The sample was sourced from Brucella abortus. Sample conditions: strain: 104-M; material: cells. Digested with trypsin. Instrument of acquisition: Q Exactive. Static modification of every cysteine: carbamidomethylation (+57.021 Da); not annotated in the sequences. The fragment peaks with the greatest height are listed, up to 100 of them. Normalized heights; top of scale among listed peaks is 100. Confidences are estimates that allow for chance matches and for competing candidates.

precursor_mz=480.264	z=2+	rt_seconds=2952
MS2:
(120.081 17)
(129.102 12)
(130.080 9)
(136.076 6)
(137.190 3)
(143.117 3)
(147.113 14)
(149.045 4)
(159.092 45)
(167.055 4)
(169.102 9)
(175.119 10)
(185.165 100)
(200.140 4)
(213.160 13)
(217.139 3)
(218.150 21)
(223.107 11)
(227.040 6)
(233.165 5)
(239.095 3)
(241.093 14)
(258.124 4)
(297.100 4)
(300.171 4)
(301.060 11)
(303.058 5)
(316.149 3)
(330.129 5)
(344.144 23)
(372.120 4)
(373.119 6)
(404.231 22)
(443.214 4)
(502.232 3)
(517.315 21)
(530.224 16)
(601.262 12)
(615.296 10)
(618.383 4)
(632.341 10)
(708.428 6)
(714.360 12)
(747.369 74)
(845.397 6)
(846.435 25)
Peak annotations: 147.113 y1 +K, 218.150 y2 +A, 404.231 y3 +W, 517.315 y4 +L, 632.341 y5 +D, 747.369 y6 +D, 846.435 y7 +V, 213.160 b2 +LV, 443.214 b4 +DD, 129.102 y1-H2O, 200.140 y2-H2O, 185.165 a2, 258.124 internal WA, 300.171 internal LW, 330.129 internal VDD, 344.144 internal DDL, 530.224 internal DDLW, 159.092 imm. W
Leading candidate: LVDDLWAK
Confidence: very high
Other possibilities: none found
Modifications: none; Molecular formula: C45H70N10O13; Monoisotopic mass: 958.5124 Da; Matched intensity: 68%; Bond coverage: 7 of 7; Source protein: Endolytic murein transglycosylase (mltG, Q57EQ5)